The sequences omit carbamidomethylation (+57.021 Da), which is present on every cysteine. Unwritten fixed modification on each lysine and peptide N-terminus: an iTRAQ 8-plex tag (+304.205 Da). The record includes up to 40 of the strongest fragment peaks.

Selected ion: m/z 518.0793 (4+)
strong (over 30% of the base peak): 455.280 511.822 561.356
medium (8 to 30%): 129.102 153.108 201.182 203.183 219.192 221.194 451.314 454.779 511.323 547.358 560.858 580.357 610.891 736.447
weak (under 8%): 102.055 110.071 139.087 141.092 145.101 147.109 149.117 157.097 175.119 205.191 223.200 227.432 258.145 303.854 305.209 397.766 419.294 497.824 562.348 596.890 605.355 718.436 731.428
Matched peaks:
ion	m/z
y1	451.314
y2	580.357
y4	736.447
b2++	397.766
b3++	455.280
b4++	511.822
b5++	561.356
b6++	610.891
y2-H2O	562.348
y4-H2O	718.436
internal-GV-CO	129.102
internal-GV	157.097
immonium E	102.055
cleaved tag	305.209
Shortlist:
1. GKDIVVLGVEK (confident, 99%)
Calculated mass: 2068.3024 Da
Share of listed intensity explained: 65%
Bonds covered: 8 of 10
Taxon: Capra hircus
Observed mass: 2068.288 Da
Order not fixed by the main ion series: G1-K2, G8-V9

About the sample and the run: Sample source (organism): Capra hircus. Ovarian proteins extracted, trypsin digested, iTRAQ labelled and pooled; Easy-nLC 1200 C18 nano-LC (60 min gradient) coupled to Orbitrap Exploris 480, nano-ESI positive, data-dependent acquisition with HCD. Cleavage enzyme: trypsin.